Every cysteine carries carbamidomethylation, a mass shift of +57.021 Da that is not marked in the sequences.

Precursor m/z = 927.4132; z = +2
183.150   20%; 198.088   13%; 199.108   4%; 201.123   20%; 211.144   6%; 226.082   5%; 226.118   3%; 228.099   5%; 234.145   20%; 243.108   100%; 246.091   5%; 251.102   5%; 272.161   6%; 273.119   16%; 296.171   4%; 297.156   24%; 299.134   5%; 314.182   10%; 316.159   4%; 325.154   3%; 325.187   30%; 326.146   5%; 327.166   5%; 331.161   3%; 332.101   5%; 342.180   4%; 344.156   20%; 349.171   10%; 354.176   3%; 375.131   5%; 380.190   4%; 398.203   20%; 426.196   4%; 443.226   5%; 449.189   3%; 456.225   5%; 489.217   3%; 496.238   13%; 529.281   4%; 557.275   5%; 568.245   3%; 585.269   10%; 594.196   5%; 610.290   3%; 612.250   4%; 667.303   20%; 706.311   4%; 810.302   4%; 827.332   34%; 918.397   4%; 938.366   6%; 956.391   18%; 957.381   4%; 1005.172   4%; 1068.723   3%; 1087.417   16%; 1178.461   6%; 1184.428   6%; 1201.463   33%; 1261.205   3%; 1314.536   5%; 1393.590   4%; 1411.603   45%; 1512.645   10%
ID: GNAVTPINMECGNFDSK
How sure: very high, 99%
Modifications: only the fixed ones; Molecular formula: C76H120N22O28S2; Error: +1.9 ppm; Matched intensity: 73%; Cleavages seen: 13 of 16; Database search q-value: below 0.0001; Neutral mass: 1852.812 Da; Order not fixed by the main ion series: G1-A3, S16-K17
Peak assignments:
183.150  int(PI-CO)
199.108  int(TP)
201.123  int(VT)
211.144  int(PI)
226.082  b3-NH3
234.145  y2
243.108  b3
246.091  int(NM)
272.161  int(AVT)
314.182  a4
325.154  b4-NH3
325.187  int(PIN)
331.161  y3-H2O
332.101  int(CGN)
342.180  b4
349.171  y3
375.131  int(NME)
426.196  b5-NH3
443.226  b5
456.225  int(PINM)
496.238  y4
585.269  int(PINME)
610.290  y5
667.303  y6
706.311  y12++
810.302  y7-NH3
827.332  y7
918.397  precursor-H2O++
938.366  y8-H2O
956.391  y8
1087.417  y9
1184.428  y10-NH3
1201.463  y10
1314.536  y11
1393.590  y12-H2O
1411.603  y12
1512.645  y13

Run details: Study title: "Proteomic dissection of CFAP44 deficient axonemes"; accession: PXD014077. Organism of origin: Leishmania mexicana MHOM/GT/2001/U1103. Protease: trypsin. Fragmentation was carried out by HCD, with Q Exactive as the instrument.